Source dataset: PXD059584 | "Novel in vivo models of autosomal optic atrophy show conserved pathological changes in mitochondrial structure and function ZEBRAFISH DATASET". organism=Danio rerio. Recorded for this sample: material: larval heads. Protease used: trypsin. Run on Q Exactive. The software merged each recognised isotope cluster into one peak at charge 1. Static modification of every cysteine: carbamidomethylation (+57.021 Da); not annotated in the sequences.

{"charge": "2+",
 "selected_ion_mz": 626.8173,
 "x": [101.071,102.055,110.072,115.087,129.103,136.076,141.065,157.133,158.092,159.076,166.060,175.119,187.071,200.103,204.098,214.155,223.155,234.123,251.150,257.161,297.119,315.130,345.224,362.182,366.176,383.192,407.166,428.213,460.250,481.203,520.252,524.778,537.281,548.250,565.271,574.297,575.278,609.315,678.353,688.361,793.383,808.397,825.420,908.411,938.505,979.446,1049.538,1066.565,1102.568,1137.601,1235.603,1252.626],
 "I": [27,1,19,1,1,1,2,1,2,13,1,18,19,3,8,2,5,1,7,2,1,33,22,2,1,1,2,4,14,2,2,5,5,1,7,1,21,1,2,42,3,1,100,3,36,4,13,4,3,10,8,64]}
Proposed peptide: DAQLHLDDAVR
Reliability: 0.99
Modifications: none; Molecular formula: C52H85N17O19; Backbone bonds with an ion: 10 of 10
What each peak is: y7 at 825.42, precursor at 1252.63, y6 at 688.36, y8 at 938.51, b3 at 315.13, Imm-Q at 101.07, y3 at 345.22, y5 at 575.28, b2 at 187.07, Imm-H at 110.07, y1 at 175.12, y4 at 460.25, a2 at 159.08, y9-17 at 1049.54, y10 at 1137.60, b5 at 565.27, int(LH) at 251.15, a5 at 537.28, int(LH-28) at 223.16, y9-18^2+ at 524.78, b4 at 428.21, b9 at 979.45, y9 at 1066.57, b7 at 793.38, b8 at 908.41, int(AQ) at 200.10, y1-17 at 158.09, int(HLDD) at 481.20, b6 at 678.35, y2-17 at 257.16, y7-17 at 808.40, int(HLD) at 366.18, b3-18 at 297.12, b5-17 at 548.25